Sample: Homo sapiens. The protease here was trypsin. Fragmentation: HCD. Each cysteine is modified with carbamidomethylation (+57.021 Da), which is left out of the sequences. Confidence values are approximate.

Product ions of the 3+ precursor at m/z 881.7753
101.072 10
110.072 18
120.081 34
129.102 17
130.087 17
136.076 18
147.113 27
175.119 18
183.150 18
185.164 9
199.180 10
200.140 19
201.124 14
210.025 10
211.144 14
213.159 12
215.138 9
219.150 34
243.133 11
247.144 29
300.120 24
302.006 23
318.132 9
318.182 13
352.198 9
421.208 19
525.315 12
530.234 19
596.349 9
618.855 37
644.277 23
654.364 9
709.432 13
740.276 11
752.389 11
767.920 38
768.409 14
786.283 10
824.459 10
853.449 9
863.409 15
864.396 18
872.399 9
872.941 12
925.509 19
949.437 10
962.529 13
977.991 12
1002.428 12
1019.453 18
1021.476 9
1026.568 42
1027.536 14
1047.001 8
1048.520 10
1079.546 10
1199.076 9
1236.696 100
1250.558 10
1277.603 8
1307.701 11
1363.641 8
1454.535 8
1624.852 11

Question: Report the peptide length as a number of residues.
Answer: 24 residues in total.

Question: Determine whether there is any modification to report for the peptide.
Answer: No, none to report.

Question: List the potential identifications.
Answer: VFAENQCGLSETAPITTDLAHIQK, 99%

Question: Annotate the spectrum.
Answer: imm. Q at 101.072; imm. H at 110.072; imm. F at 120.081; y1-H2O at 129.102; y1-NH3 at 130.087; y1 at 147.113; PI-CO internal at 183.150; LS internal at 201.124; PI internal at 211.144; IT internal at 215.138; a2 at 219.150; b2 at 247.144; b3 at 318.182; y4 at 525.315; y5 at 596.349; y11++ at 618.855; y12++ at 654.364; y6 at 709.432; y7 at 824.459; y8 at 925.509; y18++ at 977.991; b9-NH3 at 1002.428; b9 at 1019.453; y9 at 1026.568; y22++ at 1199.076; y11 at 1236.696; y15 at 1624.852

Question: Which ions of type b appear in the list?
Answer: b2, b3 and b9.

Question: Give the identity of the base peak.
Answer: The ion at m/z 1236.696 is y11, corresponding to the last 11 residues (PITTDLAHIQK), charge 1+.

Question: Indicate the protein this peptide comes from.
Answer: Myosin-binding protein H-like (MYBPHL, A2RUH7), residues 219 to 242.

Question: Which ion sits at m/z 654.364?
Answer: m/z 654.364 represents y12++, namely the last 12 residues (APITTDLAHIQK), charge 2+.